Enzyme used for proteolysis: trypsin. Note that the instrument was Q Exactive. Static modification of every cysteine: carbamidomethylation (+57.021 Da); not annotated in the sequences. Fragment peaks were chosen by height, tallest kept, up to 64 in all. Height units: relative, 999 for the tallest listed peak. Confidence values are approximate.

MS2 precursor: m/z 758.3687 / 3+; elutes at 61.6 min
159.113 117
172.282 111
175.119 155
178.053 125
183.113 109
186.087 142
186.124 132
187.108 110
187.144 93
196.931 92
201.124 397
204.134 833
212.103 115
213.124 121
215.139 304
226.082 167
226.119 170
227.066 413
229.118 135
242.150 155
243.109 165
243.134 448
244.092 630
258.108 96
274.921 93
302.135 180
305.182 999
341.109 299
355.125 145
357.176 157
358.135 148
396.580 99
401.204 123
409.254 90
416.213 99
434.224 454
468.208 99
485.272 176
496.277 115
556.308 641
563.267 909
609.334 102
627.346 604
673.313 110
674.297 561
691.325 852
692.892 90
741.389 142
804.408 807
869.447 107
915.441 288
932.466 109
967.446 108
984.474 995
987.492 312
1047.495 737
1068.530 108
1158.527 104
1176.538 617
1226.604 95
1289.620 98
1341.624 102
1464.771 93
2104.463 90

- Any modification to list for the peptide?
  No, nothing to report.

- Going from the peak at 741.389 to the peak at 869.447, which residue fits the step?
  Difference 128.058, in line with glutamine (Q) (residue mass 128.059).

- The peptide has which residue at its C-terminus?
  K = lysine.

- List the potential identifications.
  {"KNLEAANQDLEDQIQEETGK": "very high"}

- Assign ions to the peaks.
  186.09 internal AN, 186.12 y2-H2O, 187.11 y2-NH3, 201.12 internal DL-CO, 204.13 y2, 215.14 internal LE-CO, 226.12 b2-NH3, 229.12 internal DL, 242.15 internal QI, 243.11 internal NQ, 243.13 internal LE, 244.09 internal QD, 258.11 internal QE, 305.18 y3, 357.18 internal NLE, 358.14 internal NQD, 416.21 y4-H2O, 434.22 y4, 485.27 b4, 556.31 b5, 563.27 y5, 609.33 b6-H2O, 627.35 b6, 673.31 y6-H2O, 674.30 y6-NH3, 691.33 y6, 741.39 b7, 804.41 y7, 869.45 b8, 915.44 y8-NH3, 932.47 y8, 967.45 b9-NH3, 984.47 b9, 1047.50 y9, 1158.53 y10-H2O, 1176.54 y10, 1226.60 b11, 1289.62 y11, 1341.62 b12

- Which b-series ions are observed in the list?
  b4, b5, b6, b7, b8, b9, b11 and b12.

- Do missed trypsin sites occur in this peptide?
  1, located after K1.